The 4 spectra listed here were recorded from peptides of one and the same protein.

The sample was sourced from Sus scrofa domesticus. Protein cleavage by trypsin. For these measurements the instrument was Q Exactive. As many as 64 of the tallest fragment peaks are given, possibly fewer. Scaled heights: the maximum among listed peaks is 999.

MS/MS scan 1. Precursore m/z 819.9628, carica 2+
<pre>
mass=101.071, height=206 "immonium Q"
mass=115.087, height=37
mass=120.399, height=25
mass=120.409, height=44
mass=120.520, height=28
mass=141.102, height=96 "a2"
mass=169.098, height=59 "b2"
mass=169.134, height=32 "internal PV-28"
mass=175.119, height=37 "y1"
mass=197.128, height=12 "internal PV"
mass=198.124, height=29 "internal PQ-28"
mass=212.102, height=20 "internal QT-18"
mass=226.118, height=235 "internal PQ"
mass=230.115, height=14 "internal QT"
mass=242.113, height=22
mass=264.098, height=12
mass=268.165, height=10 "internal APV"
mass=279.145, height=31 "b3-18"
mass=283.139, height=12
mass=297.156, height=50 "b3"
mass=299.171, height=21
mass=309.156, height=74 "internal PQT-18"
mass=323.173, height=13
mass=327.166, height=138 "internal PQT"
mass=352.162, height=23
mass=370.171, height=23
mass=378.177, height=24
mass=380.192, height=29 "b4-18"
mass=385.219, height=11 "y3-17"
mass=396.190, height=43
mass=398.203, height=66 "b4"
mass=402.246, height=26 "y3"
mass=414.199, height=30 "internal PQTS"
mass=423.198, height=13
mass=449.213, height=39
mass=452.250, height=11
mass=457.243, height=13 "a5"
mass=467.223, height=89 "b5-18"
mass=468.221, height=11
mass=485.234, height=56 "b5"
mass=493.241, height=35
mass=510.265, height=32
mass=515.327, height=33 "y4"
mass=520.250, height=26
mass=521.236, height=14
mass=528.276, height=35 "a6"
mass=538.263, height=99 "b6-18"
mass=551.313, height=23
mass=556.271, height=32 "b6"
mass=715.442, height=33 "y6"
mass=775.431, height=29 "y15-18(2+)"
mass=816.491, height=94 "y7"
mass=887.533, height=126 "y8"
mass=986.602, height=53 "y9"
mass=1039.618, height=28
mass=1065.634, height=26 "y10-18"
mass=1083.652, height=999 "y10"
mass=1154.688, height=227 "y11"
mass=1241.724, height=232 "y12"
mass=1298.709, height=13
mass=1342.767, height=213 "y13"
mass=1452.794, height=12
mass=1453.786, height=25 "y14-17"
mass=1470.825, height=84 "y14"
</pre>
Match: APQTSAPVATTVINIR
Est. probability: 0.99

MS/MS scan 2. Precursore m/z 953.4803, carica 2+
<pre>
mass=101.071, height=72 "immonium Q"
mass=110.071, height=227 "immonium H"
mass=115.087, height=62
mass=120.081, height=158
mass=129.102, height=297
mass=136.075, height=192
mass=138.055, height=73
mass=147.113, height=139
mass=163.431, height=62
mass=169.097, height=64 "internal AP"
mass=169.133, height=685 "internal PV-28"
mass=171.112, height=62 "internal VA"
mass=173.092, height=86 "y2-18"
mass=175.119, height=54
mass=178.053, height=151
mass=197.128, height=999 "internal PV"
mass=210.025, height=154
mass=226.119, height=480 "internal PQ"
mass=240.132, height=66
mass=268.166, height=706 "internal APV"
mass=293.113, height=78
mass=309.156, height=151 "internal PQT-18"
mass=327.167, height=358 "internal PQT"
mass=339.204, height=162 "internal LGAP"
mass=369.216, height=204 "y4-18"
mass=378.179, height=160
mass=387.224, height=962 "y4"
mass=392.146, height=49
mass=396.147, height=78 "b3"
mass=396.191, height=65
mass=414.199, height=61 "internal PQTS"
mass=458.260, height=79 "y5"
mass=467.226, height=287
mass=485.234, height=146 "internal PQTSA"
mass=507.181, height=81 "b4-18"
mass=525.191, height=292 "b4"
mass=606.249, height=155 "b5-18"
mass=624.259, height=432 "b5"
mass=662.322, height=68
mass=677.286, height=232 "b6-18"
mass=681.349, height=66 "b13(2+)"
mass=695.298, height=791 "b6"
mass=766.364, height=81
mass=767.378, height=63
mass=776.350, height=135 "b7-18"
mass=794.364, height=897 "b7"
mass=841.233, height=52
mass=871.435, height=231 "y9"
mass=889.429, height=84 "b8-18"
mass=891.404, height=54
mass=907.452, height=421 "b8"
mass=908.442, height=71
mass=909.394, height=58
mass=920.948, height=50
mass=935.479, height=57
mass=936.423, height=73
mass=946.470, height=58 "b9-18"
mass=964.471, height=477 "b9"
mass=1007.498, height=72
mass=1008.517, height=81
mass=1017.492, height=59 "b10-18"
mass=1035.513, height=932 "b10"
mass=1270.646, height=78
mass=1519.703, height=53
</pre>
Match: EEHEVAVLGAPQTSAPVAT
Est. probability: 0.99

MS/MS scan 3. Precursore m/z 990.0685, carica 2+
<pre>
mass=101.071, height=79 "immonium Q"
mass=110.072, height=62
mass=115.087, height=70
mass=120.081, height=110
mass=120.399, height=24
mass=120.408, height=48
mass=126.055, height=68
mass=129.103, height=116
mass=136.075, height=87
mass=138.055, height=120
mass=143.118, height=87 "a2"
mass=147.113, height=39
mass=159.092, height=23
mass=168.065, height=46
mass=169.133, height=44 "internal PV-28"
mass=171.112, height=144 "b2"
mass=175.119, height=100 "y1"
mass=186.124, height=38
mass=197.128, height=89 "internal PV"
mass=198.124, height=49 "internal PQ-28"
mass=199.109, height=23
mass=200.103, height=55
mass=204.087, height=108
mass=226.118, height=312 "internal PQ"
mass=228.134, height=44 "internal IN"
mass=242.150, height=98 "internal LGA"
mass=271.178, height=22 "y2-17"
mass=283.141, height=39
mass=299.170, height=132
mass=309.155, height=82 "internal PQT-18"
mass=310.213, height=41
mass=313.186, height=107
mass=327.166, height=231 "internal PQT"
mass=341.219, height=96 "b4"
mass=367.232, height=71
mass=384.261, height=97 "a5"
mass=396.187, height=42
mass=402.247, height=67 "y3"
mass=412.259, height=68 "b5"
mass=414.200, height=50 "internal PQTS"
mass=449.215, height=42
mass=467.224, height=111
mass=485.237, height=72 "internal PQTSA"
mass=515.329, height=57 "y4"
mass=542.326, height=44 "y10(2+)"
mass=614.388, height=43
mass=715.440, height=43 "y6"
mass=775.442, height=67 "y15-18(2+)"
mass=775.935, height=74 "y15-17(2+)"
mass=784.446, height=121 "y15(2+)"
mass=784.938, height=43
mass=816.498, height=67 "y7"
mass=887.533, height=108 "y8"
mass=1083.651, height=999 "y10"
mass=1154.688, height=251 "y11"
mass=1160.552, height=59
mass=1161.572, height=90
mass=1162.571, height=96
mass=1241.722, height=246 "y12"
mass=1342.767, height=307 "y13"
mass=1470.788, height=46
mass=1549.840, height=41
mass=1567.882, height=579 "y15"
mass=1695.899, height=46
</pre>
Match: AVLGAPQTSAPVATTVINIR
Est. probability: 0.99

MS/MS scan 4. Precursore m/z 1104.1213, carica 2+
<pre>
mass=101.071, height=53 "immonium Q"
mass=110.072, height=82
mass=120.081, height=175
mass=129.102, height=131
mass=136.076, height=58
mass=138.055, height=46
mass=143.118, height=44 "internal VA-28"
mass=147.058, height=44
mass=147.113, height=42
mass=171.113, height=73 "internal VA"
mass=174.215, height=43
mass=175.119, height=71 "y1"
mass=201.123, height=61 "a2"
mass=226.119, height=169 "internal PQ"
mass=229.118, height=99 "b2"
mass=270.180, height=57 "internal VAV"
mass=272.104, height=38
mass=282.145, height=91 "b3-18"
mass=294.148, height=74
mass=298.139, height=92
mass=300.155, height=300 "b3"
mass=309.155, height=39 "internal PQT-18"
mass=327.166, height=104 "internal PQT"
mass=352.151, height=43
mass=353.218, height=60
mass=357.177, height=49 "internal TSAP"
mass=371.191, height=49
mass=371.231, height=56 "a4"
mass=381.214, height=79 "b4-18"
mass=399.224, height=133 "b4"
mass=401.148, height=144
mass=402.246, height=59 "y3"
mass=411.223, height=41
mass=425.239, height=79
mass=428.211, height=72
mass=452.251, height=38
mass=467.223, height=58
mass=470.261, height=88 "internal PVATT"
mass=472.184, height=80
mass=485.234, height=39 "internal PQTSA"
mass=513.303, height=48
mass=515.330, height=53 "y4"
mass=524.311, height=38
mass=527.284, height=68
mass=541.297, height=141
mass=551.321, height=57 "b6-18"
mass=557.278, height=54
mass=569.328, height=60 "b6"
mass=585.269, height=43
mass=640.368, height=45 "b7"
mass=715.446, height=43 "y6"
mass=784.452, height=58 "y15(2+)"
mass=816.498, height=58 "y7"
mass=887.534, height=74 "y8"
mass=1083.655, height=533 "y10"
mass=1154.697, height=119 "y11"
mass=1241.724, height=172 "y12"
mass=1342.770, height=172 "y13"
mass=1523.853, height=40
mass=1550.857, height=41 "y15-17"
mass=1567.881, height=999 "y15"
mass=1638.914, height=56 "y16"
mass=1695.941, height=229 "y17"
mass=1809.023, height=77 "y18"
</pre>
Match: EVAVLGAPQTSAPVATTVINIR
Est. probability: 0.99

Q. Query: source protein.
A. Interferon induced transmembrane protein 3 (IFITM3, A0A0B8RSR9).

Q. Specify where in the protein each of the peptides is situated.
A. EEHEVAVLGAPQTSAPVAT (24-42), EVAVLGAPQTSAPVATTVINIR (27-48), AVLGAPQTSAPVATTVINIR (29-48), APQTSAPVATTVINIR (33-48).

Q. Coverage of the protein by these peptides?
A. 25 out of 145 residues (17%).